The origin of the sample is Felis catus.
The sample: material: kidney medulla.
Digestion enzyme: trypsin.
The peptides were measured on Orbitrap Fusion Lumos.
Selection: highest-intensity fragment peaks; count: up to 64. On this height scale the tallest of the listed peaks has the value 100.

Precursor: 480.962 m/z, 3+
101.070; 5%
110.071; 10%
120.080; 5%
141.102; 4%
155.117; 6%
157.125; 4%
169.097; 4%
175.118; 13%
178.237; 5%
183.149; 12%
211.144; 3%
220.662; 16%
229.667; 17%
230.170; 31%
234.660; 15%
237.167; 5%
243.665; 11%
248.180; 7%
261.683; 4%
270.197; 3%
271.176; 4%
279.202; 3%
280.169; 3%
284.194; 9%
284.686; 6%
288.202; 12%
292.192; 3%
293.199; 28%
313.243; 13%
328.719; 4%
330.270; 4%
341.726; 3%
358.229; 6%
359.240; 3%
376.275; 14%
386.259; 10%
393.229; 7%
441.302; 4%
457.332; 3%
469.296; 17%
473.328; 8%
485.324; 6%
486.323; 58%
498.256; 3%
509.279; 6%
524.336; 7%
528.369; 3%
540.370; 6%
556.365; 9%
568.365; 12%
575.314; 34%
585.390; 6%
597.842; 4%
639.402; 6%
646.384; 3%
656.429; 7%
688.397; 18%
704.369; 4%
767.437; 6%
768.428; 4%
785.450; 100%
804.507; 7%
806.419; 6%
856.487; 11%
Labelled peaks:
| m/z | ion |
|---|---|
| 175.12 | y1 +R |
| 288.20 | y2 +L |
| 575.31 | y5 +GTE |
| 688.40 | y6 +L |
| 785.45 | y7 +P |
| 393.23 | y7^2+ |
| 856.49 | y8 +A |
| 486.32 | b2 +QK(tmt) |
| 243.67 | b2^2+ |
| 585.39 | b3 +V |
| 293.20 | b3^2+ |
| 656.43 | b4 +A |
| 328.72 | b4^2+ |
| 271.18 | y2-NH3 |
| 767.44 | y7-H2O |
| 768.43 | y7-NH3 |
| 469.30 | b2-NH3 |
| 234.66 | b2-H2O^2+ |
| 568.37 | b3-NH3 |
| 284.19 | b3-H2O^2+ |
| 284.69 | b3-NH3^2+ |
| 639.40 | b4-NH3 |
| 101.07 | a1 |
| 141.10 | int AP-CO |
| 169.10 | int AP |
| 183.15 | int PL-CO |
| 211.14 | int PL |
| 457.33 | int K(tmt)V |
| 498.26 | int PLGTE |
| 528.37 | int K(tmt)VA |
| 230.17 | whole tag |
ID: QK(tmt)VAPLGTELR - 99%
Mods: a TMT 6/10/11-plex tag on K2
Chemical formula: C61[13C]4H114N17[15N]O18
Explained intensity: 68%
Bonds covered: 7 of 10
Taxon: Felis catus